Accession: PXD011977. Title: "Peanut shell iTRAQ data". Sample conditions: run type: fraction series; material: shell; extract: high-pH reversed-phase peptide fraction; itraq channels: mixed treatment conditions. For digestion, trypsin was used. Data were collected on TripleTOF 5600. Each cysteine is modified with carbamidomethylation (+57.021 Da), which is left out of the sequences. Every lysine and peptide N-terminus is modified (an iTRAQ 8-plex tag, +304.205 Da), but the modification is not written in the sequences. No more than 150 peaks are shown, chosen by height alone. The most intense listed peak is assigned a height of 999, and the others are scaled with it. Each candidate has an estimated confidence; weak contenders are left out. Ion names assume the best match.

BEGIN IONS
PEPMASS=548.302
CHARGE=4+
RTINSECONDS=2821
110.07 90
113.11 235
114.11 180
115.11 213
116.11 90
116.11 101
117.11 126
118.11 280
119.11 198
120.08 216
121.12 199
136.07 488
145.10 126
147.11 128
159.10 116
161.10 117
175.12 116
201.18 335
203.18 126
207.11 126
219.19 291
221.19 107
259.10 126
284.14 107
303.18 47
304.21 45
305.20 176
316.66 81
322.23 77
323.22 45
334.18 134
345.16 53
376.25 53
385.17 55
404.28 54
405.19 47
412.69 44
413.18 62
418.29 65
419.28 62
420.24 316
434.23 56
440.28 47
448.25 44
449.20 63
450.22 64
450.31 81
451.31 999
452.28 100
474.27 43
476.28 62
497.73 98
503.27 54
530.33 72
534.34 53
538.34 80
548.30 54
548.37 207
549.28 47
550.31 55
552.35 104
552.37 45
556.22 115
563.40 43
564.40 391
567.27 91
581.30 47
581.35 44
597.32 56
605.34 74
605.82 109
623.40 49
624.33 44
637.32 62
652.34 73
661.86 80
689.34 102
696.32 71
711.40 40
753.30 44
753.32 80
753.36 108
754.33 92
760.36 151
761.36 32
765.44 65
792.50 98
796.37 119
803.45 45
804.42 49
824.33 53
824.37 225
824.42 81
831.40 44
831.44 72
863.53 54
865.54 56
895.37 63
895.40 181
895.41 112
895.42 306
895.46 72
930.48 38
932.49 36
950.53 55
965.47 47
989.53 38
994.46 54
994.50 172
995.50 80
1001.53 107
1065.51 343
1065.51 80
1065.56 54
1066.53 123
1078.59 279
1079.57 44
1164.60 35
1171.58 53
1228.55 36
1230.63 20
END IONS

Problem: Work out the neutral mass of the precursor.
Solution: 2189.179 Da. Working: subtract the proton mass 1.00728 from the m/z, then multiply by 4.

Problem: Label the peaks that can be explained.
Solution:
451.31 → y1
564.40 → y2
792.50 → y4
863.53 → y5
420.24 → b1
567.27 → b2
696.32 → b3
753.32 → b4
824.37 → b5
895.41 → b6
994.50 → b7
1065.51 → b8
1228.55 → b9
803.45 → y13-H2O++
689.34 → b4-CH4SO
930.48 → b7-CH4SO
796.37 → a5
548.30 → p++++
136.07 → immonium Y
113.11 → reporter
114.11 → reporter
115.11 → reporter
116.11 → reporter
116.11 → reporter
117.11 → reporter
118.11 → reporter
119.11 → reporter
121.12 → reporter
995.50 → b7 13C

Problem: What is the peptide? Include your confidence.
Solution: DM[+15.9949]EGAAVAYVADLLK - confident, 99%

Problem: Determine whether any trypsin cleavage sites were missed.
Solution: None.